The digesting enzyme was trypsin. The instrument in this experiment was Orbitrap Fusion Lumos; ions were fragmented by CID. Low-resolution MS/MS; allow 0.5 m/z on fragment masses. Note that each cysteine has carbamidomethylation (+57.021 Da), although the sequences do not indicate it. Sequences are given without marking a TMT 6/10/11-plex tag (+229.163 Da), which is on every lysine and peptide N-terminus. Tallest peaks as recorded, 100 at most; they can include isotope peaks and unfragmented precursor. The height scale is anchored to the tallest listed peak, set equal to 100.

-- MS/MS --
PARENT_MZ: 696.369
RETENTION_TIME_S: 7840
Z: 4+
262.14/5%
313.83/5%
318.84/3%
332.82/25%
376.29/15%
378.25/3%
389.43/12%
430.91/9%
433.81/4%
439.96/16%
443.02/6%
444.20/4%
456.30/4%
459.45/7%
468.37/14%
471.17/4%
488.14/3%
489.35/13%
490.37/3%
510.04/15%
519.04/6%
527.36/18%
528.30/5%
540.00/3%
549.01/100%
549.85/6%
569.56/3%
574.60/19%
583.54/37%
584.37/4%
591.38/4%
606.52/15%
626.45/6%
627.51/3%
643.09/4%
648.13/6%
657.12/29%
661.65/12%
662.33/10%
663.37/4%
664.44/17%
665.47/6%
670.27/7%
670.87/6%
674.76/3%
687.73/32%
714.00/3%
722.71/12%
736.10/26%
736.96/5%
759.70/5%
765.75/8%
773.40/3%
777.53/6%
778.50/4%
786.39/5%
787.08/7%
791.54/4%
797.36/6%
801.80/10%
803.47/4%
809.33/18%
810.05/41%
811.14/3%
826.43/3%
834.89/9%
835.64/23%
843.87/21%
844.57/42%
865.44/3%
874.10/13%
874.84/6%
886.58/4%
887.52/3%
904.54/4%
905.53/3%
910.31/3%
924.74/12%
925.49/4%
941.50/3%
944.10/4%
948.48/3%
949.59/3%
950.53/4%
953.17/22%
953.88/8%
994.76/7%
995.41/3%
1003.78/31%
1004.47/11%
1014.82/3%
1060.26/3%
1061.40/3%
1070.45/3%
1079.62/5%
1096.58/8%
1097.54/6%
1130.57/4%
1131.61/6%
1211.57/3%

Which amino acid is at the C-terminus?
Lysine, written K.

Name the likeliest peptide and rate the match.
ILAHLTGTEFMQDPDEEHLK (prob. 0.99)

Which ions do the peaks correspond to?
376.29  y1
489.35  y2
626.45  y3
1096.58  y7
549.01  y7++
606.52  y8++
736.10  y10++
809.33  y11++
874.10  y12++
924.74  y13++
953.17  y14++
1003.78  y15++
456.30  b2
527.36  b3
664.44  b4
332.82  b4++
777.53  b5
389.43  b5++
439.96  b6++
468.37  b7++
583.54  b9++
657.12  b10++
722.71  b11++
843.87  b13++
765.75  b18+++
834.89  b13-H2O++
490.37  y2 isotope
528.30  b3 isotope
627.51  y3 isotope
665.47  b4 isotope
778.50  b5 isotope
1097.54  y7 isotope

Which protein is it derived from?
PDZ and LIM domain protein 7 (PDLIM7, Q9NR12), residues 169 to 188.

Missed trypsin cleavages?
The peptide contains none.